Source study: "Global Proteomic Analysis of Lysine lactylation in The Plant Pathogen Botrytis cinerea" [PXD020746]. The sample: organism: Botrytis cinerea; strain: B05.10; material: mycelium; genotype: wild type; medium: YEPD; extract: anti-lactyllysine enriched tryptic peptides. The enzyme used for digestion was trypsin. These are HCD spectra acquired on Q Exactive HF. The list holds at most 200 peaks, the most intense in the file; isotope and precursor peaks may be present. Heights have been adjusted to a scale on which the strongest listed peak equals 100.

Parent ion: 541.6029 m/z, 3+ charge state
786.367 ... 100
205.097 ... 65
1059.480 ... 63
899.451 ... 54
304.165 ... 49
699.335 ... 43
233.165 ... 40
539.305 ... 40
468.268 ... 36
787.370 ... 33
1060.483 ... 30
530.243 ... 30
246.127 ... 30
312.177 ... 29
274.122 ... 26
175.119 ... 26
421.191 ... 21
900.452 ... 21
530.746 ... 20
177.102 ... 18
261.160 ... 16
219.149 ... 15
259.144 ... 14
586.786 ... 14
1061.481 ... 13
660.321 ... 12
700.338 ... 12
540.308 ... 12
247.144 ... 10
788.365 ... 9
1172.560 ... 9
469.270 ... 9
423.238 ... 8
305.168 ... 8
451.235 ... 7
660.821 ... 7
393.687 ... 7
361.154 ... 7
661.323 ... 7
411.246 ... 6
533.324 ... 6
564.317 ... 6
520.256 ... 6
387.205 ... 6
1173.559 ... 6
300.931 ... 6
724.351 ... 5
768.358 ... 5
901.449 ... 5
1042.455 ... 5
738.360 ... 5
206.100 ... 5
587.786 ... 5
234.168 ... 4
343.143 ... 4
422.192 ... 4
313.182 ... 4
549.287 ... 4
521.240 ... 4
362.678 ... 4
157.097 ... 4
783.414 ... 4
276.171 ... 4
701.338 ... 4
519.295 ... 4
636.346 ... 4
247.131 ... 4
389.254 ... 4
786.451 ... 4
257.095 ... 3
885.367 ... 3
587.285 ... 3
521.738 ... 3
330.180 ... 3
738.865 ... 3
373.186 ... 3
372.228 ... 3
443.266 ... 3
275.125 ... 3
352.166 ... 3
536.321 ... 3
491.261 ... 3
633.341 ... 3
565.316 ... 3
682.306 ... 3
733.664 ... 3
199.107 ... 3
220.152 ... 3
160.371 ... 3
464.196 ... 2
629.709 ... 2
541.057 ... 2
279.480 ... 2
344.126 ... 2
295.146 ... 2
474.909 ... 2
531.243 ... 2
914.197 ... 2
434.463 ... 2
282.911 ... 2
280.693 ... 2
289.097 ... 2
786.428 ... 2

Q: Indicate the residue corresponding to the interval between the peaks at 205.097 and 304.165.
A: The difference is 99.068, which corresponds to valine (V), residue mass 99.068.

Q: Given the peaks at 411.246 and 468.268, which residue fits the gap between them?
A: A residue mass of 57.021, that of glycine (G), matches the observed gap of 57.022.

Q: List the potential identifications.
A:
- FGVFIC(cam)LSC(cam)AGVHR - 99%

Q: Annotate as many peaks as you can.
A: 157.10: int. GV | 175.12: y1+ | 177.10: a2+ | 205.10: b2+ | 206.10: b2+ M+1 | 219.15: int. VF-CO | 220.15: int. VF-CO M+1 | 233.17: int. FI-CO | 234.17: int. FI-CO M+1 | 246.13: int. IC(cam)-CO | 247.13: int. IC(cam)-CO M+1 | 247.14: int. VF | 261.16: int. FI | 274.12: int. IC(cam) | 275.13: int. IC(cam) M+1 | 276.17: a3+ | 289.10: int. C(cam)AG | 304.17: b3+ | 305.17: b3+ M+1 | 312.18: y2+ | 313.18: y2+ M+1 | 343.14: int. C(cam)LS-H2O | 361.15: int. C(cam)LS | 387.21: int. IC(cam)L | 393.69: y7++ | 411.25: y3+ | 421.19: int. FIC(cam) | 422.19: int. FIC(cam) M+1 | 423.24: a4+ | 451.24: b4+ | 468.27: y4+ | 469.27: y4+ M+1 | 520.26: int. VFIC(cam) | 521.24: y9-H2O++ | 521.74: y9-H2O++ M+1 | 530.24: y9++ | 530.75: y9++ M+1 | 531.24: y9++ M+2 | 536.32: a5+ | 539.31: y5+ | 540.31: y5+ M+1 | 564.32: b5+ | 565.32: b5+ M+1 | 586.79: y10++ | 587.29: y10++ M+1 | 587.79: y10++ M+2 | 660.32: y11++ | 660.82: y11++ M+1 | 661.32: y11++ M+2 | 682.31: y6-NH3+ | 699.34: y6+ | 700.34: y6+ M+1 | 701.34: y6+ M+2 | 724.35: b6+ | 738.36: y13++ | 738.87: y13++ M+1 | 768.36: y7-H2O+ | 786.37: y7+ | 787.37: y7+ M+1 | 899.45: y8+ | 900.45: y8+ M+1 | 901.45: y8+ M+2 | 1042.46: y9-NH3+ | 1059.48: y9+ | 1060.48: y9+ M+1 | 1061.48: y9+ M+2 | 1172.56: y10+ | 1173.56: y10+ M+1